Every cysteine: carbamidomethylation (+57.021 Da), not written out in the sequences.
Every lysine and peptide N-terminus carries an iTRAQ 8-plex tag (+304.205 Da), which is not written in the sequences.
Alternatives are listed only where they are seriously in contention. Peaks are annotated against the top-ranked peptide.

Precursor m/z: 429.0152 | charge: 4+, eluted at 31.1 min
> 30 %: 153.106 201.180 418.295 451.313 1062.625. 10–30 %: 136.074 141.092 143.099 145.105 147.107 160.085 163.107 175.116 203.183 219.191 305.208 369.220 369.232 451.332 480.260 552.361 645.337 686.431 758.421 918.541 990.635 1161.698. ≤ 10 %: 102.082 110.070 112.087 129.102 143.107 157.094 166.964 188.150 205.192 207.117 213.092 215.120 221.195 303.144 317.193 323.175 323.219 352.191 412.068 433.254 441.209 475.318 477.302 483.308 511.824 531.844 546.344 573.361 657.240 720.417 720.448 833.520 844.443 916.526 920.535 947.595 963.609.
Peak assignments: 451.313 (y1); 552.361 (y2); 418.295 (b1); 369.232 (b3++); 947.595 (b5); 1062.625 (b6); 1161.698 (b7); 833.520 (b4-NH3); 433.254 (internal YRL); 112.087 (immonium R-NH3); 136.074 (immonium Y)
Top candidate: LYRLPDVTK
Assignment confidence: high, 98%
PTMs: only the fixed ones; Molecular formula: C65[13C]14H133N19[15N]2O20; Calculated monoisotopic mass: 1712.0446 Da; Error: -7.5 ppm; Explained intensity: 30%; Protein match: Glycylpeptide N-tetradecanoyltransferase 2 (Nmt2, O70311); Precursor neutral mass: 1712.032 Da

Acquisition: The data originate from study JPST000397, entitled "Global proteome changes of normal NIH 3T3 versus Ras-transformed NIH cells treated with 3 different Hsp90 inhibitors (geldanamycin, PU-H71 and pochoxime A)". Origin (species): Mus musculus. Conditions of this sample: material: cultured fibroblast cells; time: 24 h treatment; medium: DMEM with 10% fetal bovine serum; mixed in run: normal NIH-3T3 and Ras-transformed NIH-3T3 cells treated with vehicle (DMSO), geldanamycin, PU-H71 or pochoxime A. Enzyme: trypsin. Data acquired on TripleTOF 5600.